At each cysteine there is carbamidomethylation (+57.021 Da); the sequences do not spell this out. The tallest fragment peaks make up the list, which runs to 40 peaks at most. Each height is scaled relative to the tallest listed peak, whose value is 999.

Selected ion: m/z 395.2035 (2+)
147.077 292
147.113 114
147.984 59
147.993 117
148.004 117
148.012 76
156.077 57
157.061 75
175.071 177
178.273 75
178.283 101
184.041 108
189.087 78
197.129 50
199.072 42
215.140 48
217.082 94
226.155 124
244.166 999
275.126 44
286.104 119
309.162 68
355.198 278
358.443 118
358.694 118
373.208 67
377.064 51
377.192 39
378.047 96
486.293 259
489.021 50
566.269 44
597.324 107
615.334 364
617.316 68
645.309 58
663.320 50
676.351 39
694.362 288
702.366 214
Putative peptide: SSEIEPK
Reliability: 99%
Not ruled out: none found
Mods: none; Elemental formula: C33H56N8O14; Theoretical neutral mass: 788.3916 Da; Matched intensity: 64%; Backbone bonds with an ion: 6 of 6; Taxon: Homo sapiens
Annotated peaks: {"147.077": "a2", "147.113": "y1", "157.061": "b2-H2O", "175.071": "b2", "189.087": "int. SE-CO", "199.072": "int. SE-H2O", "217.082": "int. SE", "226.155": "y2-H2O", "244.166": "y2", "286.104": "b3-H2O", "355.198": "y3-H2O", "373.208": "y3", "486.293": "y4", "597.324": "y5-H2O", "615.334": "y5", "702.366": "y6"}

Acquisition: The study's record names Homo sapiens and Mus musculus. Recorded for this sample: genotype: JMJD5 wild type. Digestion enzyme: trypsin. Recorded with HCD fragmentation (instrument: Orbitrap Fusion Lumos).